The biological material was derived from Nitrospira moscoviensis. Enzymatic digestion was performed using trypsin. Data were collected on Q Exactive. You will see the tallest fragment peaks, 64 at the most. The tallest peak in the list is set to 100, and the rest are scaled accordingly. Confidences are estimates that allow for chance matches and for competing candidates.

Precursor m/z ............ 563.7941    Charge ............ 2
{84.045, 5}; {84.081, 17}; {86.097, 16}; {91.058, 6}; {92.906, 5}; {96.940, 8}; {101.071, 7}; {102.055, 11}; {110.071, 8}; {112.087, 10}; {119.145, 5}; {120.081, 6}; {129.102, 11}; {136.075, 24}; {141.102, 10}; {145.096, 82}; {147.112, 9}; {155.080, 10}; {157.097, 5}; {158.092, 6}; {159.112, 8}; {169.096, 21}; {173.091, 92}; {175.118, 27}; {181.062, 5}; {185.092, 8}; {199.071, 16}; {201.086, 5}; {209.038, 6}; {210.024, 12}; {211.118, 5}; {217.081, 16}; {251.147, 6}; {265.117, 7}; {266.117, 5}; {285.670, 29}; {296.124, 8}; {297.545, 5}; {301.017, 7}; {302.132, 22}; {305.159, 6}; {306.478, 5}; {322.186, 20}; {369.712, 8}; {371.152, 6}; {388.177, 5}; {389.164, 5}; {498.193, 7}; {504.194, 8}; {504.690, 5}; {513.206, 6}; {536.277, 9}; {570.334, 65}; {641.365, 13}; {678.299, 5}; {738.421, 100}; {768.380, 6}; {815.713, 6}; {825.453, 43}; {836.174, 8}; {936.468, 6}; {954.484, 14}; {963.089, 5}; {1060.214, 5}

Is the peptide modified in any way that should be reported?
No, none.

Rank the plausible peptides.
#1 TAESPAPGAAVR - almost certain

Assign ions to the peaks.
84.045: imm. E-H2O, 102.055: imm. E, 112.087: imm. R-NH3, 141.102: int PA-CO, 145.096: a2, 155.080: b2-H2O, 157.097: int SP-CO, 158.092: y1-NH3, 169.096: int PA, 173.091: b2, 175.118: y1, 185.092: int SP, 199.071: int ES-H2O, 201.086: int AE, 217.081: int ES, 285.670: y6++, 302.132: b3, 369.712: y8++, 371.152: b4-H2O, 389.164: b4, 570.334: y6, 641.365: y7, 738.421: y8, 825.453: y9

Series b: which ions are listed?
b2, b3 and b4.

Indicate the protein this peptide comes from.
Putative RND efflux system, membrane fusion protein (NITMOv2_0021, A0A0K2G6B4), residues 263 to 274.

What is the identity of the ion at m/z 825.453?
m/z 825.453 represents y9, namely the last 9 residues (SPAPGAAVR), charge 1+.

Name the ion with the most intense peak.
That's y8 at m/z 738.421, in other words the last 8 residues (PAPGAAVR), charge 1+.